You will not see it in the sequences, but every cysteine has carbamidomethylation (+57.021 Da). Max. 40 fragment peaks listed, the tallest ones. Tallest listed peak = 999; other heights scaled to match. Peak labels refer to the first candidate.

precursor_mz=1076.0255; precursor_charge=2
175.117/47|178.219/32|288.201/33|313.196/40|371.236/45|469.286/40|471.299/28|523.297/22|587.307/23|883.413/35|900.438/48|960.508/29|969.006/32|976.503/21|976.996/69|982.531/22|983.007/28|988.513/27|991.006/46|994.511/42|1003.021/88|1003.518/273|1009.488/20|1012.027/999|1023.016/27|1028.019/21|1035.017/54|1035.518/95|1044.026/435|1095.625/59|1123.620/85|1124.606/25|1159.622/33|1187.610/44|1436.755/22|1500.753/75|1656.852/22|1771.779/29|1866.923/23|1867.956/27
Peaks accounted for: y1 (175.117); y2 (288.201); a3 (313.196); y3-CH4SO (371.236); b5-CH4SO (523.297); b5 (587.307); y8-CH4SO (900.438); p-CH4SO²⁺ (1044.026); b10-CH4SO (1123.620); a10 (1159.622); b10 (1187.610); b13 (1500.753)
Proposed sequence: RPSM(ox)VPNYIIPSESEM(ox)LR
Match probability: 0.90
Other candidates: none close
PTMs: oxidation on M4 and oxidation on M16 | Molecular formula: C92H151N25O30S2 | Calculated mass: 2150.0500 Da | Backbone bonds with an ion: 5 of 17 | Protein: Transcriptional regulator, LysR family (Fjoh_0758, A5FLW8) | Residues: 216-233 | Protein's organism: Flavobacterium johnsoniae | Stretches of unproven order: R1-V5, P6-I10, P11-E13, S14-M16

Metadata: The sample was taken from Flavobacterium johnsoniae UW101. Sample conditions: strain: UW101; material: soluble fraction; extract: SDS-PAGE gel bands, trypsin digest. The proteins were cleaved with trypsin. The mass spectrometer was Orbitrap Fusion Lumos.